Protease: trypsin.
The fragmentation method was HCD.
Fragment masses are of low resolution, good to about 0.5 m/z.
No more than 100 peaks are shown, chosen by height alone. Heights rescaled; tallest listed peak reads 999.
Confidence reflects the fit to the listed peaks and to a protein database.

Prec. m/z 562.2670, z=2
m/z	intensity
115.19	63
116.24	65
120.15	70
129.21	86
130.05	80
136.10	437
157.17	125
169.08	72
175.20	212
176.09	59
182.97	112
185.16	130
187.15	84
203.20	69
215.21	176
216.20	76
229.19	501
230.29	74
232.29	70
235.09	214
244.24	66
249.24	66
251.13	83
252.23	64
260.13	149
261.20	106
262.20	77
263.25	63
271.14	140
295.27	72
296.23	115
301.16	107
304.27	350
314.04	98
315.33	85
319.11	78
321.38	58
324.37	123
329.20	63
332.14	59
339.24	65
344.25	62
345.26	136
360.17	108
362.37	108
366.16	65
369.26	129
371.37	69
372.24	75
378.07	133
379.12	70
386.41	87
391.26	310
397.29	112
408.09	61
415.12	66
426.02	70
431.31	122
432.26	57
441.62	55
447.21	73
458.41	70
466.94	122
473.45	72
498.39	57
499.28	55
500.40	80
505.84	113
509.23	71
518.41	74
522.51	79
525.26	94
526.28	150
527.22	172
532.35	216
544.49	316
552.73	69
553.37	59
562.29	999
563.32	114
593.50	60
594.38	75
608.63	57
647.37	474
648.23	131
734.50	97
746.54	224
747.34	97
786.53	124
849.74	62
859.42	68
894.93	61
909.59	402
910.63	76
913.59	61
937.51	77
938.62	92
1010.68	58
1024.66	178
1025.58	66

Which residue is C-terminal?
R (arginine).

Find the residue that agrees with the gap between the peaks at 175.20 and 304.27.
The peaks are 129.07 apart, matching glutamate (E) with residue mass 129.04.

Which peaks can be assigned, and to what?
m/z 175.20: y1
m/z 304.27: y2
m/z 532.35: y4
m/z 647.37: y5
m/z 324.37: y5++
m/z 746.54: y6
m/z 909.59: y7
m/z 1024.66: y8
m/z 215.21: b2
m/z 157.17: y1-H2O
m/z 360.17: b3-H2O
m/z 187.15: a2
m/z 553.37: precursor-H2O++
m/z 136.10: immonium Y
m/z 648.23: y5 iso1
m/z 910.63: y7 iso1
m/z 1025.58: y8 iso1

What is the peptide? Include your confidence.
VDYVDLDER
Chance of being right: 0.99
Not ruled out: -

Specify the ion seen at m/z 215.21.
The ion b2 gives the peak at m/z 215.21; it corresponds to the first 2 residues (VD), charge 1+.

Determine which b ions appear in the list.
b2.